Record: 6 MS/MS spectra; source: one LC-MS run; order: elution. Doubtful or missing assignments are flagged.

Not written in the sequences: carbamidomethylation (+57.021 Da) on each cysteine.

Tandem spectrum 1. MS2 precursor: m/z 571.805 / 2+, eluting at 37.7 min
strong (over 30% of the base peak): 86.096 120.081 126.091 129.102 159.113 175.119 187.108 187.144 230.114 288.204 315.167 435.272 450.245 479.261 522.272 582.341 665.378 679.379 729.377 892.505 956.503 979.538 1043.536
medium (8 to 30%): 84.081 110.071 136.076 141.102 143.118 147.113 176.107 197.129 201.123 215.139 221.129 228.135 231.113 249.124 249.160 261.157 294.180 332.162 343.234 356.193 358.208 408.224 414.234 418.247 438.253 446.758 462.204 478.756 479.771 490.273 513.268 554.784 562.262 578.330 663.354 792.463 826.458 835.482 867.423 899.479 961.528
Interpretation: VSGK[+42.0106]M[+15.9949]FFLR
Certainty: fairly confident
Explained peaks: y1 175.12 | y2 288.20 | y3 435.27 | y4 582.34 | y5 729.38 | y6 899.48 | y6^2 450.25 | y7 956.50 | y7^2 478.76 | y8 1043.54 | y8^2 522.27 | b2 187.11 | b4 414.23 | y3-NH3 418.25 | y5-CH4SO 665.38 | y6-CH4SO 835.48 | y7-CH4SO 892.51 | y7-CH4SO^2 446.76 | y8-CH4SO 979.54 | y8-CH4SO^2 490.27 | y8-H2O^2 513.27 | a2 159.11 | int. SGK[+42.0106] 315.17 | int. SGK[+42.0106]M[+15.9949] 462.20 | immonium L/I 86.10 | immonium F 120.08 | immonium K(ac)-NH3 126.09 | immonium K(ac) 143.12

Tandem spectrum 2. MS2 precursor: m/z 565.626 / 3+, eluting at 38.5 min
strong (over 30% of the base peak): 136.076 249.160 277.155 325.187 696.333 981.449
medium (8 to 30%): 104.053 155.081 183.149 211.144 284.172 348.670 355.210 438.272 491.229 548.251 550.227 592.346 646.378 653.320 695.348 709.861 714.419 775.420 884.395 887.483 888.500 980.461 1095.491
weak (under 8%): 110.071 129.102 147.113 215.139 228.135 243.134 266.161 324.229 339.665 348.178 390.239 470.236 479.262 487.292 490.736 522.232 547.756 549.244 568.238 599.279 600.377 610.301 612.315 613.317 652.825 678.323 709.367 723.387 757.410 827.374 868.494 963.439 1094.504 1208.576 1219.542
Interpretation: YILPINPGMPQ[+0.9840]DAHK
Certainty: confident
Explained peaks: y1 147.11 | y2 284.17 | y3 355.21 | y4 470.24 | y5 599.28 | y6 696.33 | y6^2 348.67 | y7 827.37 | y8 884.40 | y9 981.45 | y9^2 491.23 | y10 1095.49 | y10^2 548.25 | y11 1208.58 | y12^2 653.32 | y13^2 709.86 | b2 277.16 | b3 390.24 | b4 487.29 | b5 600.38 | b6 714.42 | b8 868.49 | y1-H2O 129.10 | y2-H2O 266.16 | y6-H2O 678.32 | y6-H2O^2 339.67 | y9-H2O 963.44 | a2 249.16 | int. PG 155.08 | int. LP-CO 183.15 | int. LP 211.14 | int. IN 228.14 | int. ILP 324.23 | int. PIN 325.19 | int. LPIN 438.27 | int. PINPG 479.26 | int. PQ[+0.9840]DAH 550.23 | int. PINPGM 610.30 | immonium M 104.05 | immonium H 110.07 | immonium Y 136.08

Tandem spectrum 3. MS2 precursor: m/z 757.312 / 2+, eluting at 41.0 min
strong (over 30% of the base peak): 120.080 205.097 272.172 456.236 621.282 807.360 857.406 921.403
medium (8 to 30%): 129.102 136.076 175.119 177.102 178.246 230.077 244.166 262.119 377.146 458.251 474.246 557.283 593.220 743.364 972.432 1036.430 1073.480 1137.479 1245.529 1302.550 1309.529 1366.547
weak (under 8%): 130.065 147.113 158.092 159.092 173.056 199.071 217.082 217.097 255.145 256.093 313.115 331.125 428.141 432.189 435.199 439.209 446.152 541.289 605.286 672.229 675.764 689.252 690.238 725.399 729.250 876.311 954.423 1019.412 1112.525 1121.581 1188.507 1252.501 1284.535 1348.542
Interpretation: FGGDTDNWM[+15.9949]W[+15.9949]PR
Certainty: tentative
Not ruled out: FGGDTDNW[+15.9949]M[+15.9949]WPR [doubtful]; FGGDTDNW[+15.9949]MW[+15.9949]PR [doubtful]
These differ only in where the modification sits.
Explained peaks, assuming the first: y1 175.12 | y2 272.17 | y3 474.25 | y4 621.28 | y5 807.36 | y6 921.40 | y7 1036.43 | y8 1137.48 | y9 1252.50 | y10 1309.53 | y11 1366.55 | b2 205.10 | b3 262.12 | b4 377.15 | b6 593.22 | y1-NH3 158.09 | y2-NH3 255.15 | y3-H2O 456.24 | y4-CH4SO 557.28 | y5-CH4SO 743.36 | y6-CH4SO 857.41 | y7-CH4SO 972.43 | y7-NH3 1019.41 | y8-CH4SO 1073.48 | y9-CH4SO 1188.51 | y10-CH4SO 1245.53 | y11-CH4SO 1302.55 | y11-H2O 1348.54 | b7-H2O 689.25 | b7-NH3 690.24 | b8-NH3 876.31 | a2 177.10 | int. GD 173.06 | int. DT-H2O 199.07 | int. DT 217.08 | int. DN 230.08 | int. TDN-H2O 313.12 | int. TDN 331.13 | int. DTDN 446.15 | immonium F 120.08 | immonium W 159.09

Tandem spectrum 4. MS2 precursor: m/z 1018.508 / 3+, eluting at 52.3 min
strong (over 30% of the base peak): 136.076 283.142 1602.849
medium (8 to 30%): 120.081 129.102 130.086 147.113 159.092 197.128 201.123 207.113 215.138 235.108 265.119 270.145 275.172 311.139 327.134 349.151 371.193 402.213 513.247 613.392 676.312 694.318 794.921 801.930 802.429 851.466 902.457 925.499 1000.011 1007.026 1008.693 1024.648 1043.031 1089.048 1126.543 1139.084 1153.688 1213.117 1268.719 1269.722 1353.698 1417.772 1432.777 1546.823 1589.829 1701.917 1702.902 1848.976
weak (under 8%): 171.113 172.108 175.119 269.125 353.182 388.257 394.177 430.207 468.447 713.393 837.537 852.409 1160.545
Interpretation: YANPGQFTYYFVGNYDEAALRPLIE[+14.0157]K
Certainty: doubtful
Explained peaks: y1 147.11 | y5 613.39 | y9 1024.65 | y10 1153.69 | y11 1268.72 | y14 1602.85 | y14^2 801.93 | y15 1701.92 | y15^2 851.47 | y16 1848.98 | y23^3 902.46 | b2 235.11 | b3 349.15 | y1-H2O 129.10 | y1-NH3 130.09 | a2 207.11 | int. TY 265.12 | int. NPG 269.13 | int. ANP 283.14 | int. YF 311.14 | int. YY 327.13 | int. PGQF 430.21 | int. PGQFTY 694.32 | immonium F 120.08 | immonium Y 136.08 | y14^2 M+1 802.43 | y11 M+1 1269.72

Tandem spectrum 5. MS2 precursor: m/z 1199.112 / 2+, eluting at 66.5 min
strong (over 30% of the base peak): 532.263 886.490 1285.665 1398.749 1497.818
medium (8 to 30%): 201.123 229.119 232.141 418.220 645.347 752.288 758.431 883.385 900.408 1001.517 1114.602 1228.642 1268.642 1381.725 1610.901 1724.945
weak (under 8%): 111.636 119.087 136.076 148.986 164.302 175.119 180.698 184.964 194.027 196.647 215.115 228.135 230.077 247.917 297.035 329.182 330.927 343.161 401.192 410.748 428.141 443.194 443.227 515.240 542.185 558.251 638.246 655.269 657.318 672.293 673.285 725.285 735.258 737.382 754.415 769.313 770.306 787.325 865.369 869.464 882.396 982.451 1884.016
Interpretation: DLNDGGTNLVLGNLDQLINWGR
Certainty: confident
Explained peaks: y1 175.12 | y2 232.14 | y3 418.22 | y4 532.26 | y5 645.35 | y6 758.43 | y7 886.49 | y8 1001.52 | y9 1114.60 | y10 1228.64 | y11 1285.67 | y12 1398.75 | y13 1497.82 | y14 1610.90 | y15 1724.95 | b2 229.12 | b3 343.16 | b7 673.29 | b8 787.33 | b9 900.41 | y2-NH3 215.12 | y3-NH3 401.19 | y4-NH3 515.24 | y7-NH3 869.46 | y11-NH3 1268.64 | y12-NH3 1381.73 | b7-H2O 655.27 | b8-H2O 769.31 | b9-H2O 882.40 | b9-NH3 883.39 | b10-NH3 982.45 | a2 201.12 | int. LN 228.14 | int. ND 230.08 | int. TNL 329.18

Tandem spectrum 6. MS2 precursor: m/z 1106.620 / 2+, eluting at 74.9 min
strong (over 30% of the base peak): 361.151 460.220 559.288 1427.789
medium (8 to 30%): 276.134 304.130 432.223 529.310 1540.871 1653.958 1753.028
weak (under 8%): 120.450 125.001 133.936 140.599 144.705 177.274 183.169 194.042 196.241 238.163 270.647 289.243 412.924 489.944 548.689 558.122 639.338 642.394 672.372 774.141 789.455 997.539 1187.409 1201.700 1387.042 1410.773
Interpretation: [+26.0157]-NYGVVLIPEGLIEFIPSIGR
Certainty: fairly confident
Explained peaks: y5 529.31 | y6 642.39 | y11 1201.70 | y13 1427.79 | y14 1540.87 | y15 1653.96 | y16 1753.03 | b2 304.13 | b3 361.15 | b4 460.22 | b5 559.29 | b6 672.37 | y13-NH3 1410.77 | a2 276.13 | a4 432.22 | int. PEGLIE 639.34

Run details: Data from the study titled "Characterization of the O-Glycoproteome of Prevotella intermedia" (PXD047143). Organism of origin: Prevotella intermedia ATCC 25611 = DSM 20706. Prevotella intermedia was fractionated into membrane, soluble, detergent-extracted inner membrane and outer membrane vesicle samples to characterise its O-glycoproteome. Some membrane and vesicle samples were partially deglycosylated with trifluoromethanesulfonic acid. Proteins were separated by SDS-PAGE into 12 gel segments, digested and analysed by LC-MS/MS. Sample conditions: strain: ATCC 25611. The protease used was trypsin. The experiment used Orbitrap Fusion Lumos as its mass spectrometer.